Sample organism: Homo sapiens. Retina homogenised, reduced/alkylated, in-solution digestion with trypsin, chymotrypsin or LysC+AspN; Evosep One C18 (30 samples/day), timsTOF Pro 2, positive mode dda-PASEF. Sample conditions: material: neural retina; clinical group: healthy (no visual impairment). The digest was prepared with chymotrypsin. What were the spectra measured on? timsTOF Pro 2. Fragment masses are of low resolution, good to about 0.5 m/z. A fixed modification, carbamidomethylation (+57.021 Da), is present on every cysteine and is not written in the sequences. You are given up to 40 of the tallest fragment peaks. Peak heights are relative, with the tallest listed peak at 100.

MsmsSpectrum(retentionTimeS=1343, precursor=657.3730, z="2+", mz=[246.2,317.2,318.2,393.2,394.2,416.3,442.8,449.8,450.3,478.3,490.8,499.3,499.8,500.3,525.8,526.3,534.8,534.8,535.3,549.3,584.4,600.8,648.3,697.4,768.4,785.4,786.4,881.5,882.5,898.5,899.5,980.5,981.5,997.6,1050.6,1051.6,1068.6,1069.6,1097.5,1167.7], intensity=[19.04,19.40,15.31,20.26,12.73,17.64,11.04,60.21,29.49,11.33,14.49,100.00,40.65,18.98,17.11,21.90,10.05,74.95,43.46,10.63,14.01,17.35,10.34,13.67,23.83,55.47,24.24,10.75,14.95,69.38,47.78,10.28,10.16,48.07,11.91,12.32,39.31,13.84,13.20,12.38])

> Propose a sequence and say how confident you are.
QTKINEAIVAVQ, 99%

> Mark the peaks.
y_2 246.2
y_3 317.2
b_7(2+) 393.2
y_4 416.3
b_8(2+) 449.8
b_9(2+) 499.3
b_10(2+) 534.8
b_11(2+) or y_11-H2O(2+) 584.4
precursor-H2O(2+) 648.3
b_6-NH3 697.4
b_7-NH3 768.4
b_7 785.4
b_7 iso1 786.4
b_8-NH3 881.5
b_8 898.5
b_8 iso1 899.5
b_9-NH3 980.5
b_9 997.6
b_10-H2O 1050.6
b_10-NH3 1051.6
b_10 1068.6
b_10 iso1 1069.6
b_11 1167.7

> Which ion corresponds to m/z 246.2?
The peak at m/z 246.2 is assigned to y_2, which represents the last 2 residues (VQ), charge 1+.